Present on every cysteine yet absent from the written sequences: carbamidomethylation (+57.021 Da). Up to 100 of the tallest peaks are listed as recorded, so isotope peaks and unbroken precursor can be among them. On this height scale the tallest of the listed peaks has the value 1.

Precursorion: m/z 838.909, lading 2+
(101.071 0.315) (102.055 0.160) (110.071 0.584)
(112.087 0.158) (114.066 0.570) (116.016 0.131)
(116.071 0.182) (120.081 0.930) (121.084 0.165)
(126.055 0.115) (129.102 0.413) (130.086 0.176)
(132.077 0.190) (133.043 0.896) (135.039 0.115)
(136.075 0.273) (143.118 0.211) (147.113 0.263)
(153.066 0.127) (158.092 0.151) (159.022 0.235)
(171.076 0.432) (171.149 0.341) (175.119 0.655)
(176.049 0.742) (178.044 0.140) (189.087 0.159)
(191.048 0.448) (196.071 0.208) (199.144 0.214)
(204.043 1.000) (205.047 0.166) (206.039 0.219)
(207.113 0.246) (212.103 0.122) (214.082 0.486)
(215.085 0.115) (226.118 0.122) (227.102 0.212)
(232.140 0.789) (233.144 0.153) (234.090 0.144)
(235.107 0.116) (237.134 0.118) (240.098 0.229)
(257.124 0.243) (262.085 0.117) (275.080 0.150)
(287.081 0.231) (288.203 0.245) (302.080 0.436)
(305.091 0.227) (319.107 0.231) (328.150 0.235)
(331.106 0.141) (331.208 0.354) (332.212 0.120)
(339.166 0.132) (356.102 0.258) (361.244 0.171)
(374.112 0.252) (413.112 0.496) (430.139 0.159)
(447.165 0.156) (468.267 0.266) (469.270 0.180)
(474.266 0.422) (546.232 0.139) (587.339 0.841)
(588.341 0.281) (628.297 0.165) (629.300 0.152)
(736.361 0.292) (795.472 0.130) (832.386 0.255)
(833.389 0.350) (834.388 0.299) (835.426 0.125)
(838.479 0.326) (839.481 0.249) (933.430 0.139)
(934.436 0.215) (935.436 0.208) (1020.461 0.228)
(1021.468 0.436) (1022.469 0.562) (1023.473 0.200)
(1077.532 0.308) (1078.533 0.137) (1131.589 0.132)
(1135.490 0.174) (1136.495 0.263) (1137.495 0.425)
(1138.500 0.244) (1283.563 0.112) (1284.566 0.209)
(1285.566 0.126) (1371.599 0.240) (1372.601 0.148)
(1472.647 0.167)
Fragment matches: 147.113: y1, 361.244: y3, 587.339: y5, 1131.589: y10, 191.048: b1, 319.107: b2, 447.165: b3, 546.232: b4, 129.102: y1-H2O, 130.086: y1-NH3, 302.080: b2-NH3, 430.139: b3-NH3, 101.071: immonium Q, 102.055: immonium E, 588.341: y5 13C
ID: (+43.01)-M(+15.99)QQVESSLQPETLK
Match probability: 40%

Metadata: The sample was obtained from Rattus norvegicus. The sample: method: nanoLC-MS/MS, data-dependent acquisition, label-free. Protein cleavage by trypsin.